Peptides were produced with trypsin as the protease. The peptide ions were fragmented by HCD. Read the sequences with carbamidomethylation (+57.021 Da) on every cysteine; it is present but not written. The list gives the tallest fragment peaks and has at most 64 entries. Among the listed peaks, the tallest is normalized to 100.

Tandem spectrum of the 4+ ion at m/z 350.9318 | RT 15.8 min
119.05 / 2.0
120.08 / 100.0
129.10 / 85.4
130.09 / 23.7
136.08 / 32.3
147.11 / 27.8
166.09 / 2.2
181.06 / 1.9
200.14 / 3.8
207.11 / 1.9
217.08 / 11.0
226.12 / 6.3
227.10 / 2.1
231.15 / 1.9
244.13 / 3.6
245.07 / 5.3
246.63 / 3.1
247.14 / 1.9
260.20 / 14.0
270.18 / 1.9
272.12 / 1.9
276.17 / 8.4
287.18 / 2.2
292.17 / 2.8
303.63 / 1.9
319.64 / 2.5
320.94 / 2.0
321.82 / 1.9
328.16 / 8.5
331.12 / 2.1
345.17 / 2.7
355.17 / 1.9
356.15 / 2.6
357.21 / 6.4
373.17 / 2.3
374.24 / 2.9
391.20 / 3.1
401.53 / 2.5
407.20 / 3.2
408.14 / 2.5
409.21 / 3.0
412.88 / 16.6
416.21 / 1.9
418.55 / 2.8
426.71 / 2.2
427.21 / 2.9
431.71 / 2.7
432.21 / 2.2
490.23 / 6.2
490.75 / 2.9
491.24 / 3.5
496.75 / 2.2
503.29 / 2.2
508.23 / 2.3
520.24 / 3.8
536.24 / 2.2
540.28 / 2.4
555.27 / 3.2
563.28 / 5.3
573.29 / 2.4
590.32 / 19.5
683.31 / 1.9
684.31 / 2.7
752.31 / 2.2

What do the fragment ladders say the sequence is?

The precursor sits at m/z 350.9318 with charge 4+, so the neutral mass is 1399.698 Da.

y ions in order from the C-terminus, measured from water plus a proton (19.018):
y1 147.11: +128.09 = K
y2 260.20: +113.09 = L/I
y3 374.24: +114.04 = N
y4 503.29: +129.05 = E
y5 590.32: +87.03 = S
From the end of the y ladder to the whole peptide (MH+): 810.39 = an unassigned stretch

The b series goes from the N-terminus, and its starting value is a proton (1.007):
b2 276.17: +275.16 = tentatively F + K, order unknown
b3 391.20: +115.03 = D
b4 520.24: +129.04 = E
b5 683.31: +163.07 = Y

b 683.31 plus y 590.32 differs from the neutral mass plus two protons by 128.08 = K

Reading, N- to C-terminus: (275.16 Da)DEYKSENLK (unresolved stretches are given as masses). Mass does not tell L from I, so L stands for either.

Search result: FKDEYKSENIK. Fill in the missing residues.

275.16 = FK (calculated 275.163)
Total: 1399.698 Da calculated, 1399.698 Da from the precursor.

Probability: 99%
Annotated peaks: 120.08: imm F, 129.10: y1-H2O+, 130.09: y1-NH3+, 136.08: imm Y, 147.11: y1+, 217.08: int. SE, 244.13: int. KD, 260.20: y2+, 276.17: b2+, 292.17: int. YK, 331.12: int. SEN, 357.21: y3-NH3+, 373.17: int. KDE, 374.24: y3+, 391.20: b3+, 408.14: int. DEY, 418.55: y10+++, 496.75: y8-H2O++, 503.29: y4+, 520.24: b4+, 536.24: int. KDEY, 563.28: y9++, 573.29: y5-NH3+, 590.32: y5+, 683.31: b5+